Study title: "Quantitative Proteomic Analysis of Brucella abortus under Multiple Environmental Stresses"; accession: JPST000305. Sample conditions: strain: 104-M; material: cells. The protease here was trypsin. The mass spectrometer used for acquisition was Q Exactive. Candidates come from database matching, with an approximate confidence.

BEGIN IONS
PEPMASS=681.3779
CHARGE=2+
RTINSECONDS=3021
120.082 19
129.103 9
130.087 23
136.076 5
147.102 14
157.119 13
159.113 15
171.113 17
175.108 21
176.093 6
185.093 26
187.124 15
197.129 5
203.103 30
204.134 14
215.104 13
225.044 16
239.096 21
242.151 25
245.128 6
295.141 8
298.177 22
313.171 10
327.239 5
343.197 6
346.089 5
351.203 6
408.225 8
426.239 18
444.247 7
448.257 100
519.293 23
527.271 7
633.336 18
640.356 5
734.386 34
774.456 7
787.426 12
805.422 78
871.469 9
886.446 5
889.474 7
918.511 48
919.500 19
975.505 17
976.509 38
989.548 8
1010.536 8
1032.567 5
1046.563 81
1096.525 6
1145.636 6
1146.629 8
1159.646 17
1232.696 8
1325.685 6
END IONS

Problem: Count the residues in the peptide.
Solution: Residues: 14.

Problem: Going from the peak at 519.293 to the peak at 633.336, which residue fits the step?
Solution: Gap: 114.043 | Match: asparagine (N) | Residue mass: 114.043

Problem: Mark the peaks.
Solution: 120.082 imm. F; 129.103 y1-H2O; 130.087 y1-NH3; 171.113 int(IG); 175.108 a2; 185.093 b2-H2O; 203.103 b2; 204.134 y2; 242.151 int(IGA); 245.128 int(PF); 298.177 b3-H2O; 343.197 int(TIGA); 351.203 y3; 426.239 b5-H2O; 444.247 b5; 448.257 y4; 519.293 y5; 633.336 y6; 734.386 y7; 805.422 y8; 918.511 y9; 989.548 y10; 1046.563 y11; 1159.646 y12

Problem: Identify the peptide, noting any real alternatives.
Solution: {"TTIGAIATNAPFGK": "confident"}

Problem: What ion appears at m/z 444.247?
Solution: The ion b5 gives the peak at m/z 444.247; it corresponds to the first 5 residues (TTIGA), charge 1+.

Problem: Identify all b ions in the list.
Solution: b2 and b5.

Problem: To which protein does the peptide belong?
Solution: Peptidase, T4 family (BruAb2_0832, Q577F9), residues 234 to 247.

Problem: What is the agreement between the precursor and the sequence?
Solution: By calculation the m/z is 681.3748, which means an error of +4.5 ppm.